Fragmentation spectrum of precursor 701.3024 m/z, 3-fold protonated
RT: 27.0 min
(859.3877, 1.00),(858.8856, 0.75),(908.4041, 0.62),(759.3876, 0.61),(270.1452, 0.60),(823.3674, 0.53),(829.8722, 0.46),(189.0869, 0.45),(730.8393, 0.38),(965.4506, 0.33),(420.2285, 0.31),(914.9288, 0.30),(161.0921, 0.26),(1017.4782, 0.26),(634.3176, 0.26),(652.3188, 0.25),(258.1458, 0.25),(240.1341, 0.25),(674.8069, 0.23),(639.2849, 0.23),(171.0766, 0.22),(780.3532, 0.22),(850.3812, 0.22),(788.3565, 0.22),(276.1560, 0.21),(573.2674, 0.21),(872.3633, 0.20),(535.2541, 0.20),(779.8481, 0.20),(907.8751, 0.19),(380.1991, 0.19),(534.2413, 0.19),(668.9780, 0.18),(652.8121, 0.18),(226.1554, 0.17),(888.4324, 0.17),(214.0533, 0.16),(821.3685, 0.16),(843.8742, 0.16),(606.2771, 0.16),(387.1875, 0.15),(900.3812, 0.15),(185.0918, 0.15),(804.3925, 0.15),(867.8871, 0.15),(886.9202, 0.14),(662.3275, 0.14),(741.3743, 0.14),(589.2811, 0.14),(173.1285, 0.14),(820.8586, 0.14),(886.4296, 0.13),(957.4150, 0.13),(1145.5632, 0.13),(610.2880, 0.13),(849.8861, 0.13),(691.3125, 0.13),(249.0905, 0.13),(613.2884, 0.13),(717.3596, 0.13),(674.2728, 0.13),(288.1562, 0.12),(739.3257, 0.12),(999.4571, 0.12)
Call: STVASC[Carbamidomethyl]MHRQET[Phospho]VDC[Carbamidomethyl]LK
Probability: 98%
Alternative assignments: -
Matched intensity: 45% | Backbone bonds with an ion: 6 of 16 | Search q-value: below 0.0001 | Protein match: Calcium/calmodulin-dependent protein kinase type II subunit alpha (Camk2a, P11798) | Position in protein: 275-291 | Order taken from the database: S1-T2, S5-T12, C15-K17
Explained peaks:
| m/z | ion |
|---|---|
| 859.39 | y14-H3PO4++ 13C |
| 858.89 | y14-H3PO4++ |
| 908.40 | y15-H3PO4++ |
| 270.15 | b3-H2O |
| 823.37 | y13-H3PO4++ |
| 189.09 | b2 |
| 420.23 | y3 |
| 161.09 | a2 |
| 634.32 | y5 |
| 258.15 | int VAS |
| 240.13 | int VAS-H2O |
| 171.08 | b2-H2O |
| 780.35 | y12-H3PO4++ 13C |
| 872.36 | y13++ |
| 535.25 | y4 |
| 779.85 | y12-H3PO4++ |
| 907.88 | y14++ |
| 957.42 | y15++ |
| 717.36 | y6-H3PO4 |
| 288.16 | b3 |

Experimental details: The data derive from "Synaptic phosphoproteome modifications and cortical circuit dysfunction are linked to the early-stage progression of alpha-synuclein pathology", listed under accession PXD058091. The sample is from Mus musculus. Conditions of this sample: strain: C57; material: sensorimotor cortex homogenate; treatment: monomeric alpha-synuclein (control); time: 3 months post-injection; extract: phosphopeptide enrichment (PolyMAC). The digest was prepared with trypsin. Mass spectrometer Orbitrap Fusion Lumos, fragmentation HCD.